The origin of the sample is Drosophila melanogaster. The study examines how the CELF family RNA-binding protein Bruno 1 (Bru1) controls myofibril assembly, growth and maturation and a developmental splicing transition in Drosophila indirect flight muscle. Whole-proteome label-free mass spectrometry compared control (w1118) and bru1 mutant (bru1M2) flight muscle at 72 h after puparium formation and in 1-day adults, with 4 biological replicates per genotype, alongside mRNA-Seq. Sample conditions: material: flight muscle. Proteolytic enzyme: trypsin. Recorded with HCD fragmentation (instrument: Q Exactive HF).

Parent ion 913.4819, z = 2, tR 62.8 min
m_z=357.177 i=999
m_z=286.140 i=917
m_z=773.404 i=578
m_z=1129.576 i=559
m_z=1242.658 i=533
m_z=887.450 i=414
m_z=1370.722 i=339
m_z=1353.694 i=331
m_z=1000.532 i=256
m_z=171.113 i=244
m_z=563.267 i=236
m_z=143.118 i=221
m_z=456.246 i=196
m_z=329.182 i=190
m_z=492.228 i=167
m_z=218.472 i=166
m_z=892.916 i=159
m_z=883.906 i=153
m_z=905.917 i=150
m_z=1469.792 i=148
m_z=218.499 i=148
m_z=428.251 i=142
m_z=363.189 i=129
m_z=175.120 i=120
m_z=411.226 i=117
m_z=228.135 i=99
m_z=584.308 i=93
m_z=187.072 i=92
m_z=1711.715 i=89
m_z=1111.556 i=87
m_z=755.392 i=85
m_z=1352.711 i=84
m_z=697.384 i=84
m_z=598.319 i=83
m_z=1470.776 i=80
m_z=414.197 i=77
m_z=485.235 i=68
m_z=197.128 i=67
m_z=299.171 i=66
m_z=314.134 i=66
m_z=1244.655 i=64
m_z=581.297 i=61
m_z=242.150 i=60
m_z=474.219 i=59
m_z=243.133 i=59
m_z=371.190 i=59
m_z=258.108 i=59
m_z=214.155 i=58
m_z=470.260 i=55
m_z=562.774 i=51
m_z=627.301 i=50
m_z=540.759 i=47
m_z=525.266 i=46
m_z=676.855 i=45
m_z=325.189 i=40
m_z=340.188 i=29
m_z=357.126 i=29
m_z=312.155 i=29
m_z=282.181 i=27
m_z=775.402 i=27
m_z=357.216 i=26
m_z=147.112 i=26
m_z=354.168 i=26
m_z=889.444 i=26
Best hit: AVDAVQIEINPLAETDK (99%)
Precursor mass error: +1.3 ppm; Intensity explained: 81%; Bond coverage: 13 of 16; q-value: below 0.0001; Precursor neutral mass: 1824.949 Da
Fragment annotation: a2+ = 143.118, y1+ = 147.112, b2+ = 171.113, internal-DA = 187.072, internal-QI-CO = 214.155, internal-VQ = 228.135, internal-QI = 242.150, internal-IE = 243.133, internal-PLA = 282.181, b3+ = 286.140, internal-AVQ = 299.171, internal-INP = 325.189, a4+ = 329.182, b4+ = 357.177, y3+ = 363.189, internal-PLAE = 411.226, internal-DAVQ = 414.197, a5+ = 428.251, b5+ = 456.246, internal-VQIE = 470.260, y4-H2O+ = 474.219, y4+ = 492.228, y5+ = 563.267, b6+ = 584.308, internal-PLAETD = 627.301, y12-H2O++ = 676.855, b7+ = 697.384, y7-H2O+ = 755.392, y7+ = 773.404, y8+ = 887.450, y9+ = 1000.532, y10-H2O+ = 1111.556, y10+ = 1129.576, y11+ = 1242.658, y12-H2O+ = 1352.711, y12-NH3+ = 1353.694, y12+ = 1370.722, y13+ = 1469.792